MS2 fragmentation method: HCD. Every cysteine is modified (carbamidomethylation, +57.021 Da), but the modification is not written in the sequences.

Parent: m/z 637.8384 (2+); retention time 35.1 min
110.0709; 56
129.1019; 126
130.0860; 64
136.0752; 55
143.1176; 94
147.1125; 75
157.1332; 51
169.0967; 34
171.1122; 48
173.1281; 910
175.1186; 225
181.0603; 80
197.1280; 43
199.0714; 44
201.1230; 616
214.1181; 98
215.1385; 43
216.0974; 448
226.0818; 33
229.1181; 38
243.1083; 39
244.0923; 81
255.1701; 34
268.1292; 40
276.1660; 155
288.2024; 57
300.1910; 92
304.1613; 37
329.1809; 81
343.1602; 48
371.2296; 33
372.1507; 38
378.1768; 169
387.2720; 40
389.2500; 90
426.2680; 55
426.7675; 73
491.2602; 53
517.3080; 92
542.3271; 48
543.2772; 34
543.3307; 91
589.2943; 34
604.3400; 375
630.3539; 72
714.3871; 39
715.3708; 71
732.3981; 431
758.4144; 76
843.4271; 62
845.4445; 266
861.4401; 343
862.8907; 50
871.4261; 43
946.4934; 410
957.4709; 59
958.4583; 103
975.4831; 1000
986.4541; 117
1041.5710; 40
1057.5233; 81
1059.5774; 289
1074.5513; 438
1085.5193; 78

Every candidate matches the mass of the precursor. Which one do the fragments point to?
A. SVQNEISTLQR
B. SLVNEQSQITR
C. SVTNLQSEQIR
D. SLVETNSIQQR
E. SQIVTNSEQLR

SLVNEQSQITR (B).

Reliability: firm, 99%
Assignments:
175.12  y1
276.17  y2
389.25  y3
517.31  y4
604.34  y5
732.40  y6
861.44  y7
975.48  y8
1074.55  y9
201.12  b2
300.19  b3
543.28  b5
714.39  y6-H2O
715.37  y6-NH3
843.43  y7-H2O
957.47  y8-H2O
958.46  y8-NH3
1057.52  y9-NH3
173.13  a2
197.13  internal IT-H2O
214.12  internal VN
215.14  internal IT
216.10  internal QS
226.08  internal NE-H2O
244.09  internal NE
329.18  internal SQI
343.16  internal VNE
372.15  internal NEQ